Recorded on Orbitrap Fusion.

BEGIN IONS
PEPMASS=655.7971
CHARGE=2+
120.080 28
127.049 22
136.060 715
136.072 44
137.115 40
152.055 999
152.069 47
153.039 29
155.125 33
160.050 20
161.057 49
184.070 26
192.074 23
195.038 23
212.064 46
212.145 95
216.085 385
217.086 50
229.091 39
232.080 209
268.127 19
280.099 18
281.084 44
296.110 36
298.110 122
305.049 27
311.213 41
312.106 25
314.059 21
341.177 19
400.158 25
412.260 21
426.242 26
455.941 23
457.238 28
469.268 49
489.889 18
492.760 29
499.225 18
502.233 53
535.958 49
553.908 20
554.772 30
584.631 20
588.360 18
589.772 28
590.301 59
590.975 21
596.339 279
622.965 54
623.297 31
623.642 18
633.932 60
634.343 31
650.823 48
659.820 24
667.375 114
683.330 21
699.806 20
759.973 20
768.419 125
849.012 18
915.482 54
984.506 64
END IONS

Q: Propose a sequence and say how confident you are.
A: NNS(ph)FTAPSTVGK(+8)
How sure: 99%
Next best: none

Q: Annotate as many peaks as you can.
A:
120.080: immonium F
137.115: y1-H2O
155.125: y1
212.064: b2-NH3
212.145: y2
229.091: b2
298.110: b3-H3PO4
311.213: y3
412.260: y4
492.760: y10-H3PO4^2
589.772: y11-H2O^2
596.339: y6
667.375: y7
768.419: y8
915.482: y9
984.506: y10-H3PO4

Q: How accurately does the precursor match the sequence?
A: +0.1 ppm, based on a calculated m/z of 655.7970.